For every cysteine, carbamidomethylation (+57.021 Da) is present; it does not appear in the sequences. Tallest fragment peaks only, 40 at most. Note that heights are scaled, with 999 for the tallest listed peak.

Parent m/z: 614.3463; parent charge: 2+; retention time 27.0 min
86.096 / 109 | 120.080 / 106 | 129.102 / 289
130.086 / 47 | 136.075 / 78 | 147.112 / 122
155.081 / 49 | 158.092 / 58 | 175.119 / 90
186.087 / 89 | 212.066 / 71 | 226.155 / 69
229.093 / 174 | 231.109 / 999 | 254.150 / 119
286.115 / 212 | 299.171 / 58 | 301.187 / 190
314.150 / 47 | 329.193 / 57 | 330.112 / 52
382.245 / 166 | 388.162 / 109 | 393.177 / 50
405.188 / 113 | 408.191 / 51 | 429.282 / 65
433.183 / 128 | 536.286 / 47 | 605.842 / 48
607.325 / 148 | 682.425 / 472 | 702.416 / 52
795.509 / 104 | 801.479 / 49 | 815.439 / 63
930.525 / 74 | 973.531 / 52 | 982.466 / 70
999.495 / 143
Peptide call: NNGFIPGVKPGK (prob. 99%)
Formula: C56H90N16O15
Monoisotopic mass: 1226.6772 Da
Backbone bonds with an ion: 7 of 11
Species: Prevotella intermedia
Order not fixed by the main ion series: P6-V8, P10-G11
Fragment ions:
mz,ion
147.112,y1
301.187,y3
429.282,y4
682.425,y7
795.509,y8
229.093,b2
286.115,b3
433.183,b4
129.102,y1-H2O
130.086,y1-NH3
212.066,b2-NH3
405.188,a4
254.150,int PGV
382.245,int PGVK
86.096,imm(L/I)
120.080,imm(F)

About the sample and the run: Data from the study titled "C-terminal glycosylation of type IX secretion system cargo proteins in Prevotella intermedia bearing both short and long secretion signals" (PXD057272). Organism of origin: Prevotella intermedia ATCC 25611 = DSM 20706. Experimental condition: strain: ATCC 25611; medium: brain-heart infusion and tryptic soy broth with hemin, vitamin K and cysteine; time: 24 h growth. The peptides result from digestion with trypsin. Recorded on Orbitrap Fusion Lumos.